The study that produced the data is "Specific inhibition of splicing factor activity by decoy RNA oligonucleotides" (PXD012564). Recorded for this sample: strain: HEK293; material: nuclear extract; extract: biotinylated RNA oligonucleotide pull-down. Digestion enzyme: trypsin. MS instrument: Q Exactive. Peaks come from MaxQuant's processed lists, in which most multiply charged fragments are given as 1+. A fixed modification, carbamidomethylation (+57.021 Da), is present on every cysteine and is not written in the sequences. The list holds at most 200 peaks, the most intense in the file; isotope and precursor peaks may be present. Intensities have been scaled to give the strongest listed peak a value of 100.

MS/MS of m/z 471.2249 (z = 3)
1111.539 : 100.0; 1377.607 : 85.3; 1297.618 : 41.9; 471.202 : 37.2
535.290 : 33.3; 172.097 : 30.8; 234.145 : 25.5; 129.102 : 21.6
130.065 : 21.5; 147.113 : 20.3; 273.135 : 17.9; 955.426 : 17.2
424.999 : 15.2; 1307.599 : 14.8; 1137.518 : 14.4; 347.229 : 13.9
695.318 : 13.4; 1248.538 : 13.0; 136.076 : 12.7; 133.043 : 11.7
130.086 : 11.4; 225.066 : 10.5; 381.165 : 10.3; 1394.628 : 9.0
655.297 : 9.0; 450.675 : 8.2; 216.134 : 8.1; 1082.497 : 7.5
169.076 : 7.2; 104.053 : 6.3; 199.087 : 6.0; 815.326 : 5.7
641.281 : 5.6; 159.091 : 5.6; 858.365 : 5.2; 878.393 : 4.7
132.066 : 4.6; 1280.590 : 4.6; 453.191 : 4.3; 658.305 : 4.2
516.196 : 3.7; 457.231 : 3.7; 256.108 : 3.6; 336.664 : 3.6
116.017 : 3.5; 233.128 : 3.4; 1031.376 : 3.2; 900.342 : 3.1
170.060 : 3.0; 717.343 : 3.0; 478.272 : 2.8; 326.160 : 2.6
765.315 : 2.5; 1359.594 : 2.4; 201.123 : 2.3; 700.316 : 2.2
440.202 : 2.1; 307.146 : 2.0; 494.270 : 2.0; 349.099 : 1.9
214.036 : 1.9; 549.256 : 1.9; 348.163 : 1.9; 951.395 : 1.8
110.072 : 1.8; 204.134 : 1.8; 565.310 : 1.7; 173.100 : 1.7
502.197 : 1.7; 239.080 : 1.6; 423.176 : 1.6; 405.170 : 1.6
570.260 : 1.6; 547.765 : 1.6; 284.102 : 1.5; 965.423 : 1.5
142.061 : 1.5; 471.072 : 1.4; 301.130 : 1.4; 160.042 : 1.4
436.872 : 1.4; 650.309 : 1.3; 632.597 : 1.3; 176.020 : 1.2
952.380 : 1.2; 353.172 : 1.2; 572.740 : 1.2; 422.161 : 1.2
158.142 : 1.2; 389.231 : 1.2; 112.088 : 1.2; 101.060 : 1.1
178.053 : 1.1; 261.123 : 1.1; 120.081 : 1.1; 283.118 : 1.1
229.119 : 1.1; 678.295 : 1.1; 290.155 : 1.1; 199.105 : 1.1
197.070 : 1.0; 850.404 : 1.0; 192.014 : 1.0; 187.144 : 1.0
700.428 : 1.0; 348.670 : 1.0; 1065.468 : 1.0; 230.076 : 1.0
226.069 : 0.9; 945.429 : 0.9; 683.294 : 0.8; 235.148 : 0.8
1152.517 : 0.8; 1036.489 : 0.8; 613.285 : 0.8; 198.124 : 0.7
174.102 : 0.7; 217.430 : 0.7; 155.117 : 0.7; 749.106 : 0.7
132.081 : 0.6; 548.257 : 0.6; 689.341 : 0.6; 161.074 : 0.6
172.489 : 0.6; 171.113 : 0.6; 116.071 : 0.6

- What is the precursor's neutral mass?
  1410.653 Da; that is (m/z − 1.00728) times 3.

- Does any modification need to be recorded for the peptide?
  Nope.

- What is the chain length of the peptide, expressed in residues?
  Number of residues: 11.

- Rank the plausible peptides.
  #1 NWRPYCGMLSK (prob. 0.99)

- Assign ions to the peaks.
  m/z 104.053: immonium M
m/z 112.088: immonium R-NH3
m/z 129.102: y1-H2O
m/z 130.086: y1-NH3
m/z 133.043: immonium C(cam)
m/z 136.076: immonium Y
m/z 147.113: y1
m/z 159.091: immonium W
m/z 201.123: int LS
m/z 216.134: y2-H2O
m/z 229.119: b3²⁺
m/z 233.128: int PY-CO
m/z 234.145: y2
m/z 235.148: y2 iso1
m/z 261.123: int PY
m/z 273.135: a2
m/z 283.118: b2-H2O
m/z 284.102: b2-NH3
m/z 301.130: b2
m/z 347.229: y3
m/z 348.163: y6²⁺
m/z 349.099: int CGM
m/z 440.202: b3-NH3
m/z 457.231: b3
m/z 478.272: y4
m/z 535.290: y5
m/z 547.765: y9-NH3²⁺
m/z 678.295: y6-NH3
m/z 695.318: y6
m/z 700.316: b5-NH3
m/z 717.343: b5
m/z 955.426: y8
m/z 1111.539: y9
m/z 1248.538: b10-NH3
m/z 1280.590: y10-NH3
m/z 1297.618: y10

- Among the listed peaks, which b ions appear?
  b2, b3 and b5.